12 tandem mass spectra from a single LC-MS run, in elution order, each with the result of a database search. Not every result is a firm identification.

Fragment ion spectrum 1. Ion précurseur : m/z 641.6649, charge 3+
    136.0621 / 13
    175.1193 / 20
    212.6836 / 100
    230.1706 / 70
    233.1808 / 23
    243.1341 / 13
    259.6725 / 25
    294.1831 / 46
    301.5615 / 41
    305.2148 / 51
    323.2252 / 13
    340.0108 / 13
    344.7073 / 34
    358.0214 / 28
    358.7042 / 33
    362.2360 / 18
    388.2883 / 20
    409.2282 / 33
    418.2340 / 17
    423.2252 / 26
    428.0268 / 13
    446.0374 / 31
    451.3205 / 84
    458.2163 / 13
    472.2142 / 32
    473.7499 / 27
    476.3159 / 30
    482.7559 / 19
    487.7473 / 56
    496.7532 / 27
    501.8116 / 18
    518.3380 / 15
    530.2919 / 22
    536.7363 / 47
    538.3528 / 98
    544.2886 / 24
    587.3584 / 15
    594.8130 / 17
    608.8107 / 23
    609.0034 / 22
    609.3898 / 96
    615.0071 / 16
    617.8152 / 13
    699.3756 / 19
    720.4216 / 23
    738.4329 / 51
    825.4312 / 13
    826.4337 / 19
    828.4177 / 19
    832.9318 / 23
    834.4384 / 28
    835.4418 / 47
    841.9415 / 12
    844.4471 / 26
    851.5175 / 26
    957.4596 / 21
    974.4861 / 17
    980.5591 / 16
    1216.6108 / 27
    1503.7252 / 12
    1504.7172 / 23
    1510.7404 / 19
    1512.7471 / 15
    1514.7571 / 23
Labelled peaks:
internal-EL	243.1341
b2^2	259.6725
b3-H3PO4^2	294.1831
cleaved tag	305.2148
b4-H3PO4^2	358.7042
b1	362.2360
b5-H3PO4^2	423.2252
y1	451.3205
b5^2	472.2142
b6-H3PO4^2	487.7473
b2	518.3380
b6^2	536.7363
y2	538.3528
b7-H3PO4^2	544.2886
b3-H3PO4	587.3584
b8-H3PO4^2	608.8107
p-H3PO4^3	609.0034
y3	609.3898
y4-H2O	720.4216
y4	738.4329
y5	851.5175
b6-H3PO4	974.4861
y6	980.5591
b8-H3PO4	1216.6108
Matches:
1) [TMTpro]-GRS[Phospho]EEELEASK[TMTpro]	99%

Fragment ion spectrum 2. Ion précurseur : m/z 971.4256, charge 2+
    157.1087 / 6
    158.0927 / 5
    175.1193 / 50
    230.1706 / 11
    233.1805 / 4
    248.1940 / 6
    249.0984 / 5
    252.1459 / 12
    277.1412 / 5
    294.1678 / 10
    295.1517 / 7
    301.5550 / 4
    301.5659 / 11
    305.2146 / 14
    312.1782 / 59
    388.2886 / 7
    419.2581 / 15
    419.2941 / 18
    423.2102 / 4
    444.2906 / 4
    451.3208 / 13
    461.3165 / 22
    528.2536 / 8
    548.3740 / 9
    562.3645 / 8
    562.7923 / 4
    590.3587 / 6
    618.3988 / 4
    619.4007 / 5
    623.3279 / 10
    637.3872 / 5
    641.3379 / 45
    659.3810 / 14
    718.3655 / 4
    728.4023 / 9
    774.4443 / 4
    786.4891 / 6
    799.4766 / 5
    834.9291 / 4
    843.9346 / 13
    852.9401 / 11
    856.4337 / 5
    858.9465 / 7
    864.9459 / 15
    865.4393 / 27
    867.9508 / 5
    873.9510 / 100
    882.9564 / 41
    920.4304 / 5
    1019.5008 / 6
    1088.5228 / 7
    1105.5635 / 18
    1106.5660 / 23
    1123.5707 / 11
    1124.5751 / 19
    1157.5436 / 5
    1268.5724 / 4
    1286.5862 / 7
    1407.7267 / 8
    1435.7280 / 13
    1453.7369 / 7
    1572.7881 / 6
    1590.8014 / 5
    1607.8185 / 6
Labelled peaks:
y1-H2O	157.1087
y1-NH3	158.0927
y1	175.1193
y2-H2O	294.1678
y2-NH3	295.1517
cleaved tag	305.2146
y2	312.1782
y3-H2O	423.2102
b1	461.3165
y4	528.2536
a2	562.3645
b2	590.3587
y5-H2O	623.3279
y5	641.3379
b3-H3PO4	659.3810
Matches:
1) [TMTpro]-RES[Phospho]SVY[Phospho]DISEHR	45%
2) [TMTpro]-RESS[Phospho]VY[Phospho]DISEHR	25%
3) [TMTpro]-RES[Phospho]S[Phospho]VYDISEHR	25%
The site of the modification is ambiguous.

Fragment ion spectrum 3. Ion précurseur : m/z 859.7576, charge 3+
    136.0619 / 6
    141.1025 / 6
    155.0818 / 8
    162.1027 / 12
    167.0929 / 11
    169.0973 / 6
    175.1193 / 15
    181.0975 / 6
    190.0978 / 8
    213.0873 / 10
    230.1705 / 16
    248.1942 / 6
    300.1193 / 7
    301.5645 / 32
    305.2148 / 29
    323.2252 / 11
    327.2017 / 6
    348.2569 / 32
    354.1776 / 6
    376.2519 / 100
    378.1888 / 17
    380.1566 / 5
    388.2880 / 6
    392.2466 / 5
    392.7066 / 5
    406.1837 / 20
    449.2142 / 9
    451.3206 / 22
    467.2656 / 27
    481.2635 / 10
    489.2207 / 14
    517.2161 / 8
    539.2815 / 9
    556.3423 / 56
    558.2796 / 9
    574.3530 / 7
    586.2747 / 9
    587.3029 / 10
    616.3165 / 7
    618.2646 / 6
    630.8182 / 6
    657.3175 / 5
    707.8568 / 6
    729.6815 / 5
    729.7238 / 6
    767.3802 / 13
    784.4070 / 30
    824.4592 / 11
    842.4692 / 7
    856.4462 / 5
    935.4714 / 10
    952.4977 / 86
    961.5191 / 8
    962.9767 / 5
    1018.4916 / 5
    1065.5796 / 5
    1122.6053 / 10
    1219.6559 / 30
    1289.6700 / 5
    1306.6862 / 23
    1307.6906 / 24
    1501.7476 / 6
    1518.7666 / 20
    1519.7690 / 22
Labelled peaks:
internal-PA-CO	141.1025
internal-PG	155.0818
internal-PA	169.0973
y1	175.1193
internal-PD	213.0873
internal-PDS	300.1193
cleaved tag	305.2148
a1	348.2569
internal-PAGQ	354.1776
b1	376.2519
y7^2	392.7066
internal-PGGGH	406.1837
b8-H3PO4^2	481.2635
b3-H3PO4	556.3423
b10-H3PO4^2	587.3029
y5	616.3165
b11-H3PO4^2	630.8182
b13-H3PO4^2	707.8568
y7-NH3	767.3802
y7	784.4070
b7-H3PO4	824.4592
y9-NH3	935.4714
y9	952.4977
b8-H3PO4	961.5191
y10	1065.5796
y11	1122.6053
y12	1219.6559
y13-NH3	1289.6700
y13	1306.6862
y13+i	1307.6906
y15-NH3	1501.7476
y15	1518.7666
y15+i	1519.7690
Matches:
1) [TMTpro]-APT[Phospho]PGGGHPDSPGLPAPAGQQQR	99%

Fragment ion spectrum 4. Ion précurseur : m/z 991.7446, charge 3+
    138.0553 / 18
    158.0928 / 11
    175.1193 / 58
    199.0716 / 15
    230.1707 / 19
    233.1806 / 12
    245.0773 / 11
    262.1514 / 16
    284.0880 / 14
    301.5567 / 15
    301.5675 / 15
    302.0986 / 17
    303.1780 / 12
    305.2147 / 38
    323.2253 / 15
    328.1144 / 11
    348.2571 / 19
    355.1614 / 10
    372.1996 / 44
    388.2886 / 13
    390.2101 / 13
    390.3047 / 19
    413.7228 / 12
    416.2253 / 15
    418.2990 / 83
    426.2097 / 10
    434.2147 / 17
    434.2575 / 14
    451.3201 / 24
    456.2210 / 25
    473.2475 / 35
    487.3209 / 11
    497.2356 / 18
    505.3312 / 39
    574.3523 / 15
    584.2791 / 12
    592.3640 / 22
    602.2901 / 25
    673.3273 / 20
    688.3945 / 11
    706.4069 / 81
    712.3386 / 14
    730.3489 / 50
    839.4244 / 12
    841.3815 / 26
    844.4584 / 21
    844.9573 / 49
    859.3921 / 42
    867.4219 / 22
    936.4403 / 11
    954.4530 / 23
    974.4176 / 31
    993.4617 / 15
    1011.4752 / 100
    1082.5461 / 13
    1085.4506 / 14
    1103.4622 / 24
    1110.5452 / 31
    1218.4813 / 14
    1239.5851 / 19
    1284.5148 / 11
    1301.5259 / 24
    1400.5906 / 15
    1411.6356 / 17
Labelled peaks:
y1-NH3	158.0928
y1	175.1193
internal-DE	245.0773
internal-EGD-H2O	284.0880
internal-EGD	302.0986
y2	303.1780
cleaved tag	305.2147
y3-H3PO4	372.1996
a1	390.3047
b1	418.2990
b2-H2O	487.3209
b2	505.3312
b3-H2O	574.3523
b3	592.3640
b4-H2O	688.3945
b4	706.4069
a5	839.4244
b5	867.4219
b6-H2O	936.4403
b6	954.4530
b7-H2O	993.4617
b7	1011.4752
a8	1082.5461
b8	1110.5452
b9	1239.5851
b11	1411.6356
Matches:
1) [+304.2071]-LSSNC[+58.0055]SGVEGDVTDEDEGAEM[+15.9949]S[+79.9663]QR	70%
2) [+304.2071]-LSSNC[+58.0055]SGVEGDVT[+79.9663]DEDEGAEM[+15.9949]SQR	20%
The site of the modification is ambiguous.

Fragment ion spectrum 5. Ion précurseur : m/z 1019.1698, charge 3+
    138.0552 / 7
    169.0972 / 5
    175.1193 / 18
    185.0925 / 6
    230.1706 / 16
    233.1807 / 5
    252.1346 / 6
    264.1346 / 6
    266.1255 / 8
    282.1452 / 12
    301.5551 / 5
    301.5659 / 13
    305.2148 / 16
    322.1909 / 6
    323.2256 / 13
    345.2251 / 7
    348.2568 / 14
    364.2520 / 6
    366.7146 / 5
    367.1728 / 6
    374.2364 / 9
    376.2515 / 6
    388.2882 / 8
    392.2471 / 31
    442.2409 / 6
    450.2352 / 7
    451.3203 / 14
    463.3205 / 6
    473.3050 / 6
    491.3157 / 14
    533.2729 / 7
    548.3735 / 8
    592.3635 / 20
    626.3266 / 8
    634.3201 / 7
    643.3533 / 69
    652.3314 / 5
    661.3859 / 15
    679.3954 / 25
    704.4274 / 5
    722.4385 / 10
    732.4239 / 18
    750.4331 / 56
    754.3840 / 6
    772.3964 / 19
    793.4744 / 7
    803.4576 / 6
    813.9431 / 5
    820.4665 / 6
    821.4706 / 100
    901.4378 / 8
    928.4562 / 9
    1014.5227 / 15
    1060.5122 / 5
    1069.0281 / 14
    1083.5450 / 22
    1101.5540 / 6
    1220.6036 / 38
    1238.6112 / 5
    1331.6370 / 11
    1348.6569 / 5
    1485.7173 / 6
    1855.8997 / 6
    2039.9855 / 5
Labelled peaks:
internal-AP	169.0972
y1	175.1193
internal-PS	185.0925
internal-PPS-H2O	264.1346
internal-HQ	266.1255
internal-PPS	282.1452
cleaved tag	305.2148
y3	345.2251
a1	364.2520
internal-THQ	367.1728
b1	392.2471
y4-NH3	442.2409
internal-PPSPA	450.2352
a2	463.3205
b2-H2O	473.3050
b2	491.3157
b3	592.3635
y6-NH3	626.3266
y6	643.3533
b4-H2O	661.3859
b4	679.3954
a5	722.4385
b5-H2O	732.4239
b5	750.4331
y7-H2O	754.3840
y7	772.3964
a6	793.4744
b6-H2O	803.4576
b6	821.4706
y8	901.4378
y17-H3PO4^2	928.4562
y9	1014.5227
b18-H2O^2	1069.0281
y10-H3PO4	1083.5450
y11-H3PO4	1220.6036
y12-H3PO4	1348.6569
y13-H3PO4	1485.7173
y17-H3PO4	1855.8997
y19-H3PO4	2039.9855
Matches:
1) [TMTpro]-SVTSAAPPSPATTHQHS[Phospho]LEEPSNGIR	90%

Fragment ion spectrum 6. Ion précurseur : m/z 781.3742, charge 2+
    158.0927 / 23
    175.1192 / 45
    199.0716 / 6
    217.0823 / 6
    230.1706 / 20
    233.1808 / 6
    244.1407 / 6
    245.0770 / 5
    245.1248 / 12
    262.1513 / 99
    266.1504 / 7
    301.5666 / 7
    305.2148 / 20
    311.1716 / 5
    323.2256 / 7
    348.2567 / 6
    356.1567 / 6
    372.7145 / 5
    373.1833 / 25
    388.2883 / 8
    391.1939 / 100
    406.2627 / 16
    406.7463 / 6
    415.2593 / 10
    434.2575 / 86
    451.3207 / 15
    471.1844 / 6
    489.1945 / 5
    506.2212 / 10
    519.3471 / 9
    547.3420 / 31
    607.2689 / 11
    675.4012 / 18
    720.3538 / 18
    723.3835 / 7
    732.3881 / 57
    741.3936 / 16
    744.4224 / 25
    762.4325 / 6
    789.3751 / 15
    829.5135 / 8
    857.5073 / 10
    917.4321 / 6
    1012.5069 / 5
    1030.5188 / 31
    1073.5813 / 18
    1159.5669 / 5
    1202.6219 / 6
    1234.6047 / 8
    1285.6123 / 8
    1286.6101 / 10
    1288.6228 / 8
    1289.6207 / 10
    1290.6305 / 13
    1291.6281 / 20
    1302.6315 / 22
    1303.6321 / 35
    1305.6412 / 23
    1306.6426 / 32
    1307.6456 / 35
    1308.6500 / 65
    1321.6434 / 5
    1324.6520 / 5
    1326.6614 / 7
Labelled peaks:
y1-NH3	158.0927
y1	175.1192
internal-TD-H2O	199.0716
internal-TD	217.0823
y2-H2O	244.1407
internal-DE	245.0770
y2-NH3	245.1248
y2	262.1513
cleaved tag	305.2148
y3-H2O	373.1833
y3	391.1939
a1	406.2627
b1	434.2575
y4-NH3	489.1945
y4	506.2212
a2	519.3471
b2	547.3420
y5	607.2689
b3	675.4012
y6	720.3538
p-H3PO4^2	732.3881
b4-H3PO4	744.4224
y7-H3PO4	789.3751
b5-H3PO4	857.5073
y8-H3PO4	917.4321
y9-H3PO4	1030.5188
b7-H3PO4	1073.5813
b8-H3PO4	1202.6219
Matches:
1) [TMTpro]-EIQS[Phospho]ITDESR	99%

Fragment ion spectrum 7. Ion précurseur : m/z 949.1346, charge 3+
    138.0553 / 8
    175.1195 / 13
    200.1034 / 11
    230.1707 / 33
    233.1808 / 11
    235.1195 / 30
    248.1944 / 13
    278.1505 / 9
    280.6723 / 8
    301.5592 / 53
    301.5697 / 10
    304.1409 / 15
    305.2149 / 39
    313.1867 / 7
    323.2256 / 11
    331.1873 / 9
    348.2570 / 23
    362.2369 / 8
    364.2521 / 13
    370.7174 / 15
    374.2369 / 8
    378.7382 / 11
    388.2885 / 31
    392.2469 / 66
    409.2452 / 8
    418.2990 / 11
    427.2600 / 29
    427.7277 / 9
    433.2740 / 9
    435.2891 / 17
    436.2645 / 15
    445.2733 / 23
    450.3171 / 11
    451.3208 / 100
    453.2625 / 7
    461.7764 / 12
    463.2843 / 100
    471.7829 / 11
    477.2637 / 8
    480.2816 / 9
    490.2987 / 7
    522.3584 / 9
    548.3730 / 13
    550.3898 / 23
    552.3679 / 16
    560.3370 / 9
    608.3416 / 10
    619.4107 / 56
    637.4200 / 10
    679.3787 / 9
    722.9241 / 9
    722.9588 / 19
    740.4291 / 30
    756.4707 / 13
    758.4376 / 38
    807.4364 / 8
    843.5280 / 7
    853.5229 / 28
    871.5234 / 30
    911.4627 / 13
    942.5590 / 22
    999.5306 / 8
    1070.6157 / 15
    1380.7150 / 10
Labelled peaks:
internal-AQ	200.1034
internal-PH	235.1195
cleaved tag	305.2149
internal-LAQ	313.1867
a1	364.2521
y4-H3PO4^2	378.7382
b1	392.2469
internal-PPTL	409.2452
y4^2	427.7277
a2	435.2891
b2-H2O	445.2733
y1	451.3208
b2	463.2843
internal-PPTLA	480.2816
y2	550.3898
b3	560.3370
internal-PPTLAQ	608.3416
y3-H3PO4	619.4107
b5-H2O	740.4291
y4-H3PO4	756.4707
b5	758.4376
a6	843.5280
b6	871.5234
b7	942.5590
b8	1070.6157
Matches:
1) [TMTpro]-SAPPTLAQAQGSQGES[Phospho]PHS[Phospho]VK[TMTpro]	90%
2) [TMTpro]-SAPPTLAQAQGS[Phospho]QGESPHS[Phospho]VK[TMTpro]	10%
The site of the modification is ambiguous.

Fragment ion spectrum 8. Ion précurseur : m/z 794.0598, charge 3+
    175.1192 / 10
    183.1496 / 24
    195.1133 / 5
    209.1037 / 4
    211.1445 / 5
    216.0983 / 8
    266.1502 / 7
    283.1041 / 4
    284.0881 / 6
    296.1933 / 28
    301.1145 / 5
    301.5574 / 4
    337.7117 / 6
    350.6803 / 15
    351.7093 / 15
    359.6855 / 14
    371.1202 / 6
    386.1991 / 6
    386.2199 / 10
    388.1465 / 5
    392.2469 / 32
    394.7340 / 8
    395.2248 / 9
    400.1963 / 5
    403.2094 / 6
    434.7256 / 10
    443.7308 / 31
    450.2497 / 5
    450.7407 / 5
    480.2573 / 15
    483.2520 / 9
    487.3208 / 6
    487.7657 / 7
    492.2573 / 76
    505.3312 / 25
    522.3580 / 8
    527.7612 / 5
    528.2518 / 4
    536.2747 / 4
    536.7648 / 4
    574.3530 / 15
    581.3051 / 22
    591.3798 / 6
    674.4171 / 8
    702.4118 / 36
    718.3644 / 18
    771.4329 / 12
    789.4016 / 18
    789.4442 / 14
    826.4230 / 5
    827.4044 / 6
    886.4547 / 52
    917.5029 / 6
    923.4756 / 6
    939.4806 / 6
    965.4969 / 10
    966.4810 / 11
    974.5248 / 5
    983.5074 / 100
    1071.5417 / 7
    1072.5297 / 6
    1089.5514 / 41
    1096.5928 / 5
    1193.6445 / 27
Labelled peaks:
y1	175.1192
internal-PL-CO	183.1496
internal-PP	195.1133
internal-AH	209.1037
internal-PL	211.1445
internal-QS	216.0983
internal-PPA	266.1502
internal-QGD	301.1145
y6-H2O^2	350.6803
y6^2	359.6855
y7-H2O^2	386.1991
internal-SQGD	388.1465
b1	392.2469
internal-PPAH	403.2094
y8-H2O^2	434.7256
y8^2	443.7308
y4	480.2573
y9-H2O^2	483.2520
b2-H2O	487.3208
y9^2	492.2573
b2	505.3312
b3-H3PO4	574.3530
y5	581.3051
b4-H3PO4	702.4118
y6	718.3644
y7	789.4016
b5-H3PO4	789.4442
y8	886.4547
b6-H3PO4	917.5029
y9-H2O	965.4969
y9-NH3	966.4810
b7-H3PO4	974.5248
y9	983.5074
b8-H3PO4	1089.5514
y10	1096.5928
y11	1193.6445
Matches:
1) [TMTpro]-SLS[Phospho]QSQGDPLPPAHTGTFR	95%

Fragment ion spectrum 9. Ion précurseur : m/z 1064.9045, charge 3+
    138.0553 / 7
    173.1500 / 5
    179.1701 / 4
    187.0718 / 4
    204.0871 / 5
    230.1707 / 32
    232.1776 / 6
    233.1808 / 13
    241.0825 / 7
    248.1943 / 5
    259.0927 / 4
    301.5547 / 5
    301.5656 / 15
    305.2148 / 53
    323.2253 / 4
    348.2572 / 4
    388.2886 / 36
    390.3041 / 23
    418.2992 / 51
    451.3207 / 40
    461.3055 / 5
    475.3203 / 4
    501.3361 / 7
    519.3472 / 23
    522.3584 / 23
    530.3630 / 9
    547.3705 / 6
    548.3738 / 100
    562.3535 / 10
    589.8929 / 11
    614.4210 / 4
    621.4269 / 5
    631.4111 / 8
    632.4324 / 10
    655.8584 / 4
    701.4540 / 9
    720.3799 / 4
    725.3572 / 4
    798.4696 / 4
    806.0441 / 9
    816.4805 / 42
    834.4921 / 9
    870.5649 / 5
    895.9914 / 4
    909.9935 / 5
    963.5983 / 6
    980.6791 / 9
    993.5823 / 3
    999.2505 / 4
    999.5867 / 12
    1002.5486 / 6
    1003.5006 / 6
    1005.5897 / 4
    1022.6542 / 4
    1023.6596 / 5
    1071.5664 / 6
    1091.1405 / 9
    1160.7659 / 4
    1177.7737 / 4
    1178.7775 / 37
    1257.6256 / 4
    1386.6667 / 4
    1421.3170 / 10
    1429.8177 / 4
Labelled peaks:
internal-GE	187.0718
internal-EE-H2O	241.0825
internal-EE	259.0927
cleaved tag	305.2148
a1	390.3041
b1	418.2992
y1	451.3207
b2-H2O	501.3361
b2	519.3472
y2-H2O	530.3630
y2	548.3738
internal-EK[TMTpro]	562.3535
y5^2	589.8929
b3-H2O	614.4210
internal-K[TMTpro]PT	631.4111
b3	632.4324
b4-H3PO4	701.4540
y6^2	806.0441
b5-H3PO4	816.4805
y7^2	870.5649
y9^2	963.5983
y3	980.6791
b7-H3PO4	1002.5486
y12-H3PO4^2	1091.1405
y5-H2O	1160.7659
y5	1178.7775
Matches:
1) [TMTpro]-LTLS[Phospho]DGES[Phospho]GEEK[TMTpro]PTK[TMTpro]PK[TMTpro]	99%

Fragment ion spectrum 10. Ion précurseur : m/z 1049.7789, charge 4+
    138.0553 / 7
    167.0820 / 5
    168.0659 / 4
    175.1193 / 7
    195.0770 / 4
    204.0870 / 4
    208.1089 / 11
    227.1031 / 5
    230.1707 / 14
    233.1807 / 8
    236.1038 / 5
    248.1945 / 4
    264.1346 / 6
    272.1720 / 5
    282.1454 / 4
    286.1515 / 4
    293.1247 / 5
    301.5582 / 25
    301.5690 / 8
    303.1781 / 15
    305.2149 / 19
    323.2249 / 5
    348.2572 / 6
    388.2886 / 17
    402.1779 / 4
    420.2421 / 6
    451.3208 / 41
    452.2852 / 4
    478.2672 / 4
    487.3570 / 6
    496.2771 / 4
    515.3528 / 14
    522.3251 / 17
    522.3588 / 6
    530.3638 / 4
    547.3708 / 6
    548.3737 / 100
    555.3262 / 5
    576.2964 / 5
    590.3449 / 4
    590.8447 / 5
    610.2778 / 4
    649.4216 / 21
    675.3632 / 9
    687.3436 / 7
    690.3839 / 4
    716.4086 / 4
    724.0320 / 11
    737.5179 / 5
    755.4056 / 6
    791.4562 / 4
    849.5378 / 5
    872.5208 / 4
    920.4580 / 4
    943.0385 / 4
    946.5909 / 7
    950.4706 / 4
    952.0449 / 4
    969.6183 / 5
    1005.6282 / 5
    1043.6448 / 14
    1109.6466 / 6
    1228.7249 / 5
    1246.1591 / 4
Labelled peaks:
internal-PPS-H2O	264.1346
internal-PPS	282.1454
cleaved tag	305.2149
y1	451.3208
internal-PPSLT	496.2771
y7^2	522.3251
y2-H2O	530.3638
y2	548.3737
b4^2	555.3262
b5^2	590.8447
y3	649.4216
b1	737.5179
b8^2	755.4056
y5	849.5378
y6	946.5909
y7	1043.6448
b4	1109.6466
b14^2	1246.1591
Matches:
1) [TMTpro]-K[TMTpro]NEEAAEEGFK[TMTpro]DTESS[Phospho]PGSS[Phospho]PPSLTPK[TMTpro]	45%
2) [TMTpro]-K[TMTpro]NEEAAEEGFK[TMTpro]DTES[Phospho]SPGSS[Phospho]PPSLTPK[TMTpro]	10%
3) [TMTpro]-K[TMTpro]NEEAAEEGFK[TMTpro]DTESSPGS[Phospho]S[Phospho]PPSLTPK[TMTpro]	10%
4) [TMTpro]-K[TMTpro]NEEAAEEGFK[TMTpro]DTES[Phospho]S[Phospho]PGSSPPSLTPK[TMTpro]	10%
The site of the modification is ambiguous.

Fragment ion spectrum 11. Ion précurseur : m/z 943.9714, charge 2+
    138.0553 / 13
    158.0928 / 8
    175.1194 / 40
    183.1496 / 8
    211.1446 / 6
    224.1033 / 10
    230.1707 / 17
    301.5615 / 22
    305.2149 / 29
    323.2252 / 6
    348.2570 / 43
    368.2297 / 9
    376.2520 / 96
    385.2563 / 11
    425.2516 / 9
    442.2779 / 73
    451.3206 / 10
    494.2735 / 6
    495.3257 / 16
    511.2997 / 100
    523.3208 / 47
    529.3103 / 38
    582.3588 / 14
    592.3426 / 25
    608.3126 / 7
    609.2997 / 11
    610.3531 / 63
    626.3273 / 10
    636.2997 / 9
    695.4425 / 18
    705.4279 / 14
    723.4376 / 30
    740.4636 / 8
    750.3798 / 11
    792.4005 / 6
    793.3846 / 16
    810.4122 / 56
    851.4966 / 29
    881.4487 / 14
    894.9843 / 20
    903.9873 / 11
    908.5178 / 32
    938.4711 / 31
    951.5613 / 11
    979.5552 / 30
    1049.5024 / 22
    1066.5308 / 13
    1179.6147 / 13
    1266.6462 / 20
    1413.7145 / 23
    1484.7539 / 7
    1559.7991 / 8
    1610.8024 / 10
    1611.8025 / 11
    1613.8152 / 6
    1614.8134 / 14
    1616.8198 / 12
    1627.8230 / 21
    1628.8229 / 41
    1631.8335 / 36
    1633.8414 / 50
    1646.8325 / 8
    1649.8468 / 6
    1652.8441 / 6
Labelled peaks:
y1-NH3	158.0928
y1	175.1194
internal-PL-CO	183.1496
internal-PL	211.1446
cleaved tag	305.2149
a1	348.2570
y3-NH3	368.2297
b1	376.2520
y3	385.2563
y4-NH3	425.2516
y4	442.2779
a2	495.3257
y5-H3PO4	511.2997
b2	523.3208
a3	582.3588
b3-H2O	592.3426
b3	610.3531
y6-H3PO4	626.3273
a4	695.4425
b4-H2O	705.4279
b4	723.4376
y8-H3PO4	810.4122
b5	851.4966
y9-H3PO4	881.4487
p-H3PO4^2	894.9843
b6	908.5178
y10-H3PO4	938.4711
a7	951.5613
b7	979.5552
y11-H3PO4	1066.5308
y12-H3PO4	1179.6147
y13-H3PO4	1266.6462
y14-H3PO4	1413.7145
Matches:
1) [TMTpro]-AFSIQGAPSDS[Phospho]GPLR	60%
2) [TMTpro]-AFSIQGAPS[Phospho]DSGPLR	40%
The site of the modification is ambiguous.

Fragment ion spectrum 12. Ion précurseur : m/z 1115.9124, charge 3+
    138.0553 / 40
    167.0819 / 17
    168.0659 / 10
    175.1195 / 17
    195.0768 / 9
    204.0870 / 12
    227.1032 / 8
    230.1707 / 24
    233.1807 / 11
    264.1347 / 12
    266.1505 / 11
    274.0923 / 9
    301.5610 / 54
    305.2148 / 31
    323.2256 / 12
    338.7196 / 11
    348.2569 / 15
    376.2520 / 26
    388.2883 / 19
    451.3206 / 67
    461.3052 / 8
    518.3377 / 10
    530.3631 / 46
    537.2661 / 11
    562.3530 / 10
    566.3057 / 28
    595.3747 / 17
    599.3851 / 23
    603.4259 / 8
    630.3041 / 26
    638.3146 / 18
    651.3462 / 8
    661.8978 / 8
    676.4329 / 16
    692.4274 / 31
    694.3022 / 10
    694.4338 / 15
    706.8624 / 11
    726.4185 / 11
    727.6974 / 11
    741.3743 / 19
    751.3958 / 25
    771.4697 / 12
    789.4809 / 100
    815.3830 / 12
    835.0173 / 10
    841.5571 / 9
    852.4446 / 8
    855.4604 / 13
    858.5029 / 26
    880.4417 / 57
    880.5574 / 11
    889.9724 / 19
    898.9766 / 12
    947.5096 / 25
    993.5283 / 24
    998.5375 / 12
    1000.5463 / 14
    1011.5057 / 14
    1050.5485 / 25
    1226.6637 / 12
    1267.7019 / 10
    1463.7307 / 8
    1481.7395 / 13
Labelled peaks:
cleaved tag	305.2148
a1	348.2569
b1	376.2520
y1	451.3206
internal-PK[+304.2071]	530.3631
b2	537.2661
y3	595.3747
b3	638.3146
y4	692.4274
y8-H3PO4^2	694.4338
b10^2	706.8624
b11-H3PO4^2	741.3743
b4	751.3958
y5-H2O	771.4697
y5	789.4809
y11-H3PO4^2	835.0173
a5	852.4446
y6-H3PO4	858.5029
b5	880.4417
b6	993.5283
b7	1050.5485
b11-H3PO4	1481.7395
Matches:
1) [+304.2071]-AC[+58.0055]TLELGPHQS[+79.9663]PALPK[+304.2071]S[+79.9663]PPGSK[+304.2071]	90%

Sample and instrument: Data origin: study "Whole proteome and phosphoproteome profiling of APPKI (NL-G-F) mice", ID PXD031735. Organism: Mus musculus. Sample details: material: brain. Proteolysis: trypsin. Spectra from Q Exactive HF, fragmentation method HCD.